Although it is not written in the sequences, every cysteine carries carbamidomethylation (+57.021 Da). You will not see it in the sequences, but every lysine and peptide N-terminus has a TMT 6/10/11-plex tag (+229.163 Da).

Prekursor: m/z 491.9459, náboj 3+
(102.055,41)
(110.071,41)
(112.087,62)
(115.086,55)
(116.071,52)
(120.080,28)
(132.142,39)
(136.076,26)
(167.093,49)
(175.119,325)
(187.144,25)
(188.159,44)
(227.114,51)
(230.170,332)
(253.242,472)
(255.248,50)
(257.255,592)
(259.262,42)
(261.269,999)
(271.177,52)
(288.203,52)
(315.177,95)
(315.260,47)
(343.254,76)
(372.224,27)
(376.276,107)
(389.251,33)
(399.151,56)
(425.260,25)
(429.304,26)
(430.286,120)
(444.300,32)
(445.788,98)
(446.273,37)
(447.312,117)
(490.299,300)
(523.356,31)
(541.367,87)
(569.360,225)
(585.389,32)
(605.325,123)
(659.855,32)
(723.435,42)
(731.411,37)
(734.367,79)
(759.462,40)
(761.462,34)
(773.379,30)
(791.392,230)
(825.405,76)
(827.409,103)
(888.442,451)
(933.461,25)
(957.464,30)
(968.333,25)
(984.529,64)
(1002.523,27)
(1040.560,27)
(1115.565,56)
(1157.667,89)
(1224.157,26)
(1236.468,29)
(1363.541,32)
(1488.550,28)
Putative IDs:
  LSRPGEDTTIR (prob. 99%)
Mods: only the fixed ones | Molecular formula: C59[13C]4H109N18[15N]O21 | Precursor mass error: +0.6 ppm | Intensity explained: 41% | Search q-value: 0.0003 | Source protein: Poly [ADP-ribose] polymerase (MGAL_10B032600, A0A8B6CYA7) | Protein positions: 1808-1818
Explained peaks:
175.119: y1
288.203: y2
389.251: y3
490.299: y4
605.325: y5
734.367: y6
791.392: y7
888.442: y8
343.254: b1
430.286: b2
984.529: b7
271.177: y2-NH3
372.224: y3-NH3
773.379: y7-H2O
569.360: b3-NH3
723.435: b5-NH3
315.260: a1
399.151: internal PGED
102.055: imm(E)
112.087: imm(R-NH3)
230.170: tag ion

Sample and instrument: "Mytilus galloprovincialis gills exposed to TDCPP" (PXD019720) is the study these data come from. organism=Mytilus galloprovincialis. Sample conditions: run type: fraction series; material: gills; mixed conditions: control, solvent control (acetone) and TDCPP 10 µg/L at 7 and 28 days; extract: high pH reversed-phase peptide fraction; fraction: fraction 4. The proteins underwent trypsin digestion. Instrument of acquisition: LTQ Orbitrap Elite.